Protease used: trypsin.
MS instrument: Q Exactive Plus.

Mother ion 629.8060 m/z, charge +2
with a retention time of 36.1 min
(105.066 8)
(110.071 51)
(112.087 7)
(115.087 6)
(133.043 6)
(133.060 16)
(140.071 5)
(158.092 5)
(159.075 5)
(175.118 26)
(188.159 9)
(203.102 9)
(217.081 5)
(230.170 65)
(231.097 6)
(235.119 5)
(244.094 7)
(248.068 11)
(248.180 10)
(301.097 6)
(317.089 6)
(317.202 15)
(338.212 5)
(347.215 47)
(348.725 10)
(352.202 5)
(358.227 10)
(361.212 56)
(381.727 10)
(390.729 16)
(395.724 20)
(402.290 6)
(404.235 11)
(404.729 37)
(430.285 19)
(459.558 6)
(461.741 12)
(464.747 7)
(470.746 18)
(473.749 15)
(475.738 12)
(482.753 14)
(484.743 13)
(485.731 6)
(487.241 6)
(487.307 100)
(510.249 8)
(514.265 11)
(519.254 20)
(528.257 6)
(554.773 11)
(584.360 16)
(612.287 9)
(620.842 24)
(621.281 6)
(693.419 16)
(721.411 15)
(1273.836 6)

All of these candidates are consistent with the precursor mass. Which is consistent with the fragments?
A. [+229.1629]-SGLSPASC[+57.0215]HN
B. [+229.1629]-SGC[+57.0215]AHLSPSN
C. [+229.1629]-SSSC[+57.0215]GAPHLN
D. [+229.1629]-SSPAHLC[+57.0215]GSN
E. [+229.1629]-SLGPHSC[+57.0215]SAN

Candidate E: [+229.1629]-SLGPHSC[+57.0215]SAN. Matched b and y ions: 3 for A, 2 for B, 3 for C, 3 for D and 10 for E.

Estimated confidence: 99%
Interpreted peaks: 133.060 y1, 317.202 b1, 430.285 b2, 487.307 b3, 584.360 b4, 721.411 b5, 361.212 b5^2+, 404.729 b6^2+, 484.743 b7^2+, 528.257 b8^2+, 395.724 b6-H2O^2+, 475.738 b7-H2O^2+, 519.254 b8-H2O^2+, 554.773 b9-H2O^2+, 402.290 a2, 693.419 a5, 159.075 int. SA, 235.119 int. PH, 248.068 int. SC[+57.0215], 110.071 immonium H, 133.043 immonium C(cam), 230.170 tag ion